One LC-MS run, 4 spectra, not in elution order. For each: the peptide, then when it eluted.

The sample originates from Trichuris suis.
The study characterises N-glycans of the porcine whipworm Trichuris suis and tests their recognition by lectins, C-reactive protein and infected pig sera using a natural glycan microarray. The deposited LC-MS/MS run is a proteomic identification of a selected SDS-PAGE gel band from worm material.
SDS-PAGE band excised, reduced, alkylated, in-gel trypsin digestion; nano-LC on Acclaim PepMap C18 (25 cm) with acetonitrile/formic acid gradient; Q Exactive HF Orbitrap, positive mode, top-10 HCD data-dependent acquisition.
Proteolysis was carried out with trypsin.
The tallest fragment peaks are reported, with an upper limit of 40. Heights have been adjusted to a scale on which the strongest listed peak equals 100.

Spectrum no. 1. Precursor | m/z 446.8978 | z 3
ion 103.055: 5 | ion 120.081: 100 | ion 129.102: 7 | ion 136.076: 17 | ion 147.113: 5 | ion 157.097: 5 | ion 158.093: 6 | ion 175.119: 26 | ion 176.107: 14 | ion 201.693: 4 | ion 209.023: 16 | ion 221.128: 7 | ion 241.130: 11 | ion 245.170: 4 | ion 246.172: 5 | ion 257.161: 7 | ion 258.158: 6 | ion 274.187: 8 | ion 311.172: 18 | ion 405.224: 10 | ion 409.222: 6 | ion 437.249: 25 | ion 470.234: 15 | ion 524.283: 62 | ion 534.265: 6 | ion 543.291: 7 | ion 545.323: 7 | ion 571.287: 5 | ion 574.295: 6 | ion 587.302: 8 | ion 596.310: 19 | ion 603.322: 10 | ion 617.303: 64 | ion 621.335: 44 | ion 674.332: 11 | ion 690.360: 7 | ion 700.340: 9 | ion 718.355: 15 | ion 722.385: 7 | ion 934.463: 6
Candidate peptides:
- FTRPDTPSYVR, probability 99%
Fragment ions: 175.119 (y(1)) | 274.187 (y(2)) | 437.249 (y(3)) | 524.283 (y(4)) | 621.335 (y(5)) | 311.172 (y(5)++) | 722.385 (y(6)) | 934.463 (y(8)) | 596.310 (y(10)++) | 405.224 (b(3)) | 617.303 (b(5)) | 718.355 (b(6)) | 158.093 (y(1)-NH3) | 257.161 (y(2)-NH3) | 603.322 (y(5)-H2O) | 587.302 (y(10)-H2O++) | 700.340 (b(6)-H2O) | 221.128 (a(2)) | 690.360 (a(6)) | 258.158 (int(TR)) | 470.234 (int(TRPD)) | 120.081 (F immonium) | 136.076 (Y immonium)
Elution time: 24.3 minutes

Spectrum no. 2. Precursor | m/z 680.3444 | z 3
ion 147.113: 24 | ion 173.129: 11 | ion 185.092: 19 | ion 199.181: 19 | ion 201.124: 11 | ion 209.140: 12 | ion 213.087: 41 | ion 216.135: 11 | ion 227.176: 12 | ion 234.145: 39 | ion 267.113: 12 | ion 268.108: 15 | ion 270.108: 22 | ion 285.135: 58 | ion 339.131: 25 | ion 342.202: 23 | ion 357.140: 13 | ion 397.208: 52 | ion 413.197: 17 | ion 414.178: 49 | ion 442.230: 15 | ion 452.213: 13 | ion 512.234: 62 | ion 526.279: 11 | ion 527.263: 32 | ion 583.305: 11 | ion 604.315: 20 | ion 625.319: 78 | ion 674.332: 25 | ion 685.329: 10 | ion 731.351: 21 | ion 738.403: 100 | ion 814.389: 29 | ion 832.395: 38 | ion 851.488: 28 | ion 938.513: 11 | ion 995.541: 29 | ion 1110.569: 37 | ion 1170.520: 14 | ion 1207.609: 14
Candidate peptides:
- FHQ(deam)LFGTPDGSILIDYSK, probability 98%
Fragment ions: 147.113 (y(1)) | 234.145 (y(2)) | 397.208 (y(3)) | 512.234 (y(4)) | 625.319 (y(5)) | 738.403 (y(6)) | 851.488 (y(7)) | 938.513 (y(8)) | 995.541 (y(9)) | 1110.569 (y(10)) | 604.315 (y(11)++) | 285.135 (b(2)) | 414.178 (b(3)) | 527.263 (b(4)) | 674.332 (b(5)) | 731.351 (b(6)) | 832.395 (b(7)) | 216.135 (y(2)-H2O) | 814.389 (b(7)-H2O) | 1170.520 (b(11)-H2O) | 173.129 (int(SI-CO)) | 185.092 (int(PD-CO)) | 199.181 (int(IL-CO)) | 201.124 (int(SI)) | 213.087 (int(PD)) | 227.176 (int(IL)) | 270.108 (int(PDG)) | 342.202 (int(LID)) | 357.140 (int(PDGS)) | 583.305 (int(PDGSIL))
Elution time: 36.5 minutes

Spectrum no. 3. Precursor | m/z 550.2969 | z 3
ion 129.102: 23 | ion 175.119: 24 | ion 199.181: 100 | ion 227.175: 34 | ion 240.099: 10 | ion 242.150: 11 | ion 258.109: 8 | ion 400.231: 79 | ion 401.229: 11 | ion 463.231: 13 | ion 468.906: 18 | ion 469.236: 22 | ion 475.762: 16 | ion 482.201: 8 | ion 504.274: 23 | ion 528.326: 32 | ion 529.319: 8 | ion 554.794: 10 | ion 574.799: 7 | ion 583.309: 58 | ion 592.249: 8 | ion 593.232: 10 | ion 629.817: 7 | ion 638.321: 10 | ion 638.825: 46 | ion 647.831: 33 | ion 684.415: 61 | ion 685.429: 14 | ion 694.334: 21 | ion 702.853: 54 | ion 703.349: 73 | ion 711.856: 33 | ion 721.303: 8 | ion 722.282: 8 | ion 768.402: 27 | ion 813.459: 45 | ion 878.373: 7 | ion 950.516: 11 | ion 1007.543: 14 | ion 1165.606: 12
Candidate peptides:
- ILQQ(deam)GTGHEGVKPQR, probability 95%
Fragment ions: 175.119 (y(1)) | 400.231 (y(3)) | 528.326 (y(4)) | 684.415 (y(6)) | 813.459 (y(7)) | 950.516 (y(8)) | 475.762 (y(8)++) | 1007.543 (y(9)) | 504.274 (y(9)++) | 554.794 (y(10)++) | 1165.606 (y(11)) | 583.309 (y(11)++) | 647.831 (y(12)++) | 711.856 (y(13)++) | 768.402 (y(14)++) | 227.175 (b(2)) | 574.799 (y(11)-NH3++) | 638.825 (y(12)-H2O++) | 702.853 (y(13)-H2O++) | 703.349 (y(13)-NH3++) | 199.181 (a(2)) | 242.150 (int(LQ)) | 258.109 (int(QQ(deam)))
Elution time: 20.0 minutes

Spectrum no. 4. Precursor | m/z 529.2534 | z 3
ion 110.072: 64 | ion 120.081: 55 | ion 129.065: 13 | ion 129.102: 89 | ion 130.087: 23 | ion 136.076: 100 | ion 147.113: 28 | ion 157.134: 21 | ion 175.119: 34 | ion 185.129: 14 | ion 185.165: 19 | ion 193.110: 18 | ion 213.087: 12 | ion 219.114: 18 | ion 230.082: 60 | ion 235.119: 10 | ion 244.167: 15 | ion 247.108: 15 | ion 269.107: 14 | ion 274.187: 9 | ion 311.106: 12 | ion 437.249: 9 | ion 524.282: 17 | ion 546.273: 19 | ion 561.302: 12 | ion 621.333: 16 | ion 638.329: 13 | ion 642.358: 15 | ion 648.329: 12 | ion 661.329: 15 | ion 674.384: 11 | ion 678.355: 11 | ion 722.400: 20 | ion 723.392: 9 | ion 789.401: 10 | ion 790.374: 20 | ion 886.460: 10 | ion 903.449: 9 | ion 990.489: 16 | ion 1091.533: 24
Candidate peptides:
- YM(ox)ALTSLQ(deam)DRNEK, probability 98%
Fragment ions: 147.113 (y(1)) | 661.329 (y(5)) | 790.374 (y(6)) | 903.449 (y(7)) | 990.489 (y(8)) | 1091.533 (y(9)) | 546.273 (y(9)++) | 638.329 (y(11)++) | 311.106 (b(2)) | 129.102 (y(1)-H2O) | 130.087 (y(1)-NH3) | 247.108 (b(2)-CH4SO) | 136.076 (Y immonium)
Elution time: 24.9 minutes